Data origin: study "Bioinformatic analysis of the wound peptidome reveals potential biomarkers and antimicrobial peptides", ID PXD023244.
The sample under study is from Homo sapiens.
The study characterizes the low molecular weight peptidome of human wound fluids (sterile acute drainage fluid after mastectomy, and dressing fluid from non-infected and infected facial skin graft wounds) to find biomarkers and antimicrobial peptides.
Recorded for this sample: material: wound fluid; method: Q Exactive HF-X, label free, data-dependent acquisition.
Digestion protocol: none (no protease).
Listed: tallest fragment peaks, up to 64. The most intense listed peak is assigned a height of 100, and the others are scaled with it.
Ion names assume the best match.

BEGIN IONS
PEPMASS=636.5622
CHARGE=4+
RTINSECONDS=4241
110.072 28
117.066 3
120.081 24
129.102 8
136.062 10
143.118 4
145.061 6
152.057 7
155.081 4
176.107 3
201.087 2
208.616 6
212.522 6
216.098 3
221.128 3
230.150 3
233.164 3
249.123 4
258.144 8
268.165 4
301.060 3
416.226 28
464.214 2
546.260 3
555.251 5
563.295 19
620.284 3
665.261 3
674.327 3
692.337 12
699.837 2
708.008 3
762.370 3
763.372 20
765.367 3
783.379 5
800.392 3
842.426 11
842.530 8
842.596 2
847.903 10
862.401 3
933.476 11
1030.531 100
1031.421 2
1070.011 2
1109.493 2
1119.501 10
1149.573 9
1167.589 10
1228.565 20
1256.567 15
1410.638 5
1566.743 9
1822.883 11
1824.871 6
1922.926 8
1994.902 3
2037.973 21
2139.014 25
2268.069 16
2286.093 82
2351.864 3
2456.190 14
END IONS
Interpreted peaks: 416.226 (y4), 208.616 (y4 2+), 563.295 (y5), 692.337 (y6), 763.372 (y7), 933.476 (y9), 1030.531 (y10), 1167.589 (y11), 783.379 (y15 2+), 847.903 (y16 2+), 1822.883 (y17), 2037.973 (y19), 2139.014 (y20), 1070.011 (y20 2+), 2286.093 (y21), 800.392 (y22 3+), 2456.190 (y23), 145.061 (b2), 258.144 (b3), 546.260 (y5-NH3), 674.327 (y6-H2O), 1149.573 (y11-H2O), 2268.069 (y21-H2O), 117.066 (a2), 230.150 (a3), 155.081 (internal PG), 201.087 (internal AE), 216.098 (internal TN), 221.128 (internal FT-CO), 249.123 (internal FT), 268.165 (internal PGI), 464.214 (internal FTNT), 110.072 (H immonium), 120.081 (F immonium)
Putative peptide: SGIFTNTKESSSHHPGIAEFPSRG, confident, 99%
Calculated mass: 2542.2201 Da
Error: -0.1 ppm
Share of listed intensity explained: 74%
Backbone bonds with an ion: 15 of 23
Source protein: Fibrinogen alpha chain (FGA, P02671)
Residues: 551-574
Observed mass: 2542.220 Da
Residues whose order the peaks leave open: N6-T7, S10-H13, G16-I17, P21-G24